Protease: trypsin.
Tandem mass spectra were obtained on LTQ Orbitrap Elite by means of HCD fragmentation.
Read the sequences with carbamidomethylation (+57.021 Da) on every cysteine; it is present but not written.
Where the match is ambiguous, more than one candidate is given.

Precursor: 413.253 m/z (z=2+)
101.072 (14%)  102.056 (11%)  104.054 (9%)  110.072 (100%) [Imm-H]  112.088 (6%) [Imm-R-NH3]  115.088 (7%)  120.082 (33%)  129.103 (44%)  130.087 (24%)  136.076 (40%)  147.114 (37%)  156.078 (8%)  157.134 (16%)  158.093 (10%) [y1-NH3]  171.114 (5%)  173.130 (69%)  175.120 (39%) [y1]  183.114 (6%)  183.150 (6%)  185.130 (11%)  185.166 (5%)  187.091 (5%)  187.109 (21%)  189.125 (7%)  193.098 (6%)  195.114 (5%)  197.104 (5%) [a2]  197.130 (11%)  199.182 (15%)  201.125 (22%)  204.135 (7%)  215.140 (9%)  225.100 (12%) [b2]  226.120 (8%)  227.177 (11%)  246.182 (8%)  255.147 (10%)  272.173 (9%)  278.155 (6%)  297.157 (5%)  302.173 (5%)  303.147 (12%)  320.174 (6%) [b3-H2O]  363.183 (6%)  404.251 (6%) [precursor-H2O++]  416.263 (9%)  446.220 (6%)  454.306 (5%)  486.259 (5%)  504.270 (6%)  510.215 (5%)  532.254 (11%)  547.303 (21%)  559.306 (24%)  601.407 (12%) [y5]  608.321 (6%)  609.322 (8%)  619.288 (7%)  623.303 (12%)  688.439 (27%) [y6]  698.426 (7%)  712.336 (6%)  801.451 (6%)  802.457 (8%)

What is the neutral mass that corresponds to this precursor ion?
The neutral mass is 824.491 Da, from (m/z − 1.00728) × 2.

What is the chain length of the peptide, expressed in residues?
The peptide is 7 residues long.

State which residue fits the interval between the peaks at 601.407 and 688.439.
The gap amounts to 87.032; the matching residue is serine (S) at residue mass 87.032.

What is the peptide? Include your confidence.
HSLSLLR
Probability correct: 90%

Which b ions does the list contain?
b2.

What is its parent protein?
Lap4p (LAP4, A0A1D8PNQ9), residues 306 to 312.